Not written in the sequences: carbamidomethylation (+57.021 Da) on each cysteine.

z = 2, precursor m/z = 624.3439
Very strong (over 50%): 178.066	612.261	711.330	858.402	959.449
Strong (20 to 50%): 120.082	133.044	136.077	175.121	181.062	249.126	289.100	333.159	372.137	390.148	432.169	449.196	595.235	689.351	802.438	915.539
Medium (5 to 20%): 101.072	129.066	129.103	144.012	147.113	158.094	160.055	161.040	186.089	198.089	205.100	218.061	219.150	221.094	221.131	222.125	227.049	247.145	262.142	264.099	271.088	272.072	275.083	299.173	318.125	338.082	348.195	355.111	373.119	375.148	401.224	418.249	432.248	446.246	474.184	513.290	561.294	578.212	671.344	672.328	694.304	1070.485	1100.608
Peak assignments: Q immonium at 101.07 | F immonium at 120.08 | y1-H2O+ at 129.10 | y1+ at 147.11 | b2+ at 205.10 | y2+ at 262.14 | internal GQL at 299.17 | b3+ at 333.16 | a4+ at 418.25 | y4+ at 432.25 | b4+ at 446.25 | y9-H2O++ at 513.29 | y5+ at 561.29 | y6-H2O+ at 671.34 | y6-NH3+ at 672.33 | y6+ at 689.35 | y7+ at 802.44 | y10+ at 1100.61
Assignment: FGQLIQEGIDK
Match confidence: almost certain, 99%
PTMs: none; Monoisotopic mass: 1246.6558 Da; Bond coverage: 9 of 10; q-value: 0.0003; Observed mass: 1246.673 Da

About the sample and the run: Peptides were produced with trypsin as the protease. Instrument: Orbitrap Fusion Lumos, HCD.